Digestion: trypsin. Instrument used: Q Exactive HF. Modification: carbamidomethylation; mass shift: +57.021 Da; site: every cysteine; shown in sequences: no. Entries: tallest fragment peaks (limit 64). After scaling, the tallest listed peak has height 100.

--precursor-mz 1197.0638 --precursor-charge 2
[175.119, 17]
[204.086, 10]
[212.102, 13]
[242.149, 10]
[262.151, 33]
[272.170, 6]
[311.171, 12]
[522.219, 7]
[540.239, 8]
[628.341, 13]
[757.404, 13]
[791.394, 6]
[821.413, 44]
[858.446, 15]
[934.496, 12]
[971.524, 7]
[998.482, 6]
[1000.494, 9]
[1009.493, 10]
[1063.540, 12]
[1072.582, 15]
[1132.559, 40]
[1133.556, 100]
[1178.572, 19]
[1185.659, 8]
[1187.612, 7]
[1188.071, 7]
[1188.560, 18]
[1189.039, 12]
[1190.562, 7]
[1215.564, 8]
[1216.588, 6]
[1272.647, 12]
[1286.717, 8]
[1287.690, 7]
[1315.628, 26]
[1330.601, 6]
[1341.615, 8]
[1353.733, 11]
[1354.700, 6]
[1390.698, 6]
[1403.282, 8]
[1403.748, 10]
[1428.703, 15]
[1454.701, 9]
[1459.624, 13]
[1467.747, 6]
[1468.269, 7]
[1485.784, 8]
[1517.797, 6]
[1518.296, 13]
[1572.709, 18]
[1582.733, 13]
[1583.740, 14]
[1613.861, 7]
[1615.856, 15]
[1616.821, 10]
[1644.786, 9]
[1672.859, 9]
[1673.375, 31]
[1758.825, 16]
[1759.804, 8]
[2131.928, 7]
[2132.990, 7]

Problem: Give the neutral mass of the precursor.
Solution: From (m/z − 1.00728) × 2 we get 2392.113 Da.

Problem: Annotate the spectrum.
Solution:
mz,ion
821.413,y7
262.151,y2
1315.628,y11
1178.572,y10
1572.709,b13
1188.560,precursor-NH3²⁺
175.119,y1
1758.825,y15
1428.703,y12
1459.624,b12
934.496,y8
1063.540,y9
1644.786,y14
1000.494,y17²⁺
1215.564,b10
540.239,y4
1188.071,precursor-H2O²⁺
522.219,b4
1330.601,b11

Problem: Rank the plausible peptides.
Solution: TYEQLNSELHDELPALYDSR, probability 99%

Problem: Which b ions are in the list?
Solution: b4, b10, b11, b12 and b13.